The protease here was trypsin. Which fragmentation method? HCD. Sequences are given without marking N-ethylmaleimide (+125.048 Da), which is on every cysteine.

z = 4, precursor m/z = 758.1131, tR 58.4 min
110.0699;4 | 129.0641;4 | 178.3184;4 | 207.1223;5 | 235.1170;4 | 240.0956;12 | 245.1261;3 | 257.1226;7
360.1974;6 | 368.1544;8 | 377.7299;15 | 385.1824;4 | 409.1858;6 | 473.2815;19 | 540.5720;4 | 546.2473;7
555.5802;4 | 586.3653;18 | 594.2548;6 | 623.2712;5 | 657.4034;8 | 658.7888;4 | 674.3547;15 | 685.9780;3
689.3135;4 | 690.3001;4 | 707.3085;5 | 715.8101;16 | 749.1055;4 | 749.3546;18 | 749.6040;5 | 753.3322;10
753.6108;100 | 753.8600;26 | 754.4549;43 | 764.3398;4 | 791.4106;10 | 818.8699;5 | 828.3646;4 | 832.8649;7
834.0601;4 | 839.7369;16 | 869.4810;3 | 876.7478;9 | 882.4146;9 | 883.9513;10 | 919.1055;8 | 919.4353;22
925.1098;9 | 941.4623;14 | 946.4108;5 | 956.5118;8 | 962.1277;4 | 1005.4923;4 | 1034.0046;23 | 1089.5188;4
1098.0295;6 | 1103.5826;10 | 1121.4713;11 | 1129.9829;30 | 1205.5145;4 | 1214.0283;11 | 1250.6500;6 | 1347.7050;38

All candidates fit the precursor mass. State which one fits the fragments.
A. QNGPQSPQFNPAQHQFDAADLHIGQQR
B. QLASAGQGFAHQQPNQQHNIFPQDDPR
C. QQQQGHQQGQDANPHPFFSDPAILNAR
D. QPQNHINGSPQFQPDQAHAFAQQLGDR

The answer is QQQQGHQQGQDANPHPFFSDPAILNAR, option C.

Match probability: 99%
Identified fragments:
753.6108,prec-H2O 4+
754.4549,y7
1347.7050,y12
1129.9829,b20-NH3 2+
753.8600,prec-NH3 4+
1034.0046,y19 2+
473.2815,y4
586.3653,y5
715.8101,b13-H2O 2+
839.7369,y23 3+
674.3547,y12 2+
377.7299,y7 2+
941.4623,y17 2+
240.0956,b2-NH3
1214.0283,b22-NH3 2+
883.9513,y16 2+
1103.5826,y10
791.4106,y14 2+
882.4146,y24 3+
925.1098,y25 3+
368.1544,b3-NH3
956.5118,y9
657.4034,y6
257.1226,b2
832.8649,b15-H2O 2+
594.2548,int. PFFSD
1098.0295,y20 2+
360.1974,y3
409.1858,b7-H2O 2+
1250.6500,y11
946.4108,b8-NH3
207.1223,int. PH-CO
623.2712,b11-H2O 2+
1089.5188,y20-NH3 2+
1005.4923,y18 2+
689.3135,b6-H2O
235.1170,int. PH
764.3398,b14-H2O 2+
690.3001,b6-NH3
110.0699,imm. H
385.1824,b3
658.7888,b12-H2O 2+
869.4810,y8
245.1261,int. PF